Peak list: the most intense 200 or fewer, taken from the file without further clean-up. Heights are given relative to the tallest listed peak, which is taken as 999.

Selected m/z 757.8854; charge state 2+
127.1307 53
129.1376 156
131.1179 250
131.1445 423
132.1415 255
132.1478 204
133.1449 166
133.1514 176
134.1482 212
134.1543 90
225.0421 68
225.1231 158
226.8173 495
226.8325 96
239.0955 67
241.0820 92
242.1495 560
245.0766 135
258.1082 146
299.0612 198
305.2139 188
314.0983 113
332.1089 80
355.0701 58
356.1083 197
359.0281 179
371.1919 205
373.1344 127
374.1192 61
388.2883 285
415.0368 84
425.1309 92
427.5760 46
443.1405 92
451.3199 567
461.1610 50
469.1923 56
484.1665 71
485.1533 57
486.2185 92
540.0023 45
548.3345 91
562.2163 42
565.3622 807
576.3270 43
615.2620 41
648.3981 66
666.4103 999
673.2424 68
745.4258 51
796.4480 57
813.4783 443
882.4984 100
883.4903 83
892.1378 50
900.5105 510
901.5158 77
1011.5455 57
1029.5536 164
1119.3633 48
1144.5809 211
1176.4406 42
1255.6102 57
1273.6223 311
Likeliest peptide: LQEDESFTNK[TMTpro] (0.99)
Molecular formula: C59[13C]7H104N14[15N]2O24; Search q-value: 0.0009; Order taken from the database: L1-Q2
Annotation:
tag reporter	127.1307
tag reporter	129.1376
tag reporter	131.1445
tag reporter	132.1415
tag reporter	132.1478
tag reporter	133.1449
tag reporter	133.1514
tag reporter	134.1482
tag reporter	134.1543
b(2)-NH3	225.1231
b(2)	242.1495
ED internal	245.0766
QE internal	258.1082
whole tag	305.2139
DES-H2O internal	314.0983
DES internal	332.1089
EDE-H2O internal	356.1083
b(3)	371.1919
QED internal	373.1344
EDE internal	374.1192
y(1)	451.3199
b(4)-NH3	469.1923
b(4)	486.2185
y(2)-NH3	548.3345
y(2)	565.3622
b(5)	615.2620
y(3)-H2O	648.3981
y(3)	666.4103
y(4)-NH3	796.4480
y(4)	813.4783
y(5)-H2O	882.4984
y(5)-NH3	883.4903
y(5)	900.5105
y(5) iso1	901.5158
y(6)-H2O	1011.5455
y(6)	1029.5536
y(7)	1144.5809
y(8)-H2O	1255.6102
y(8)	1273.6223

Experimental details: The protease here was trypsin. The data come from Orbitrap Fusion Lumos.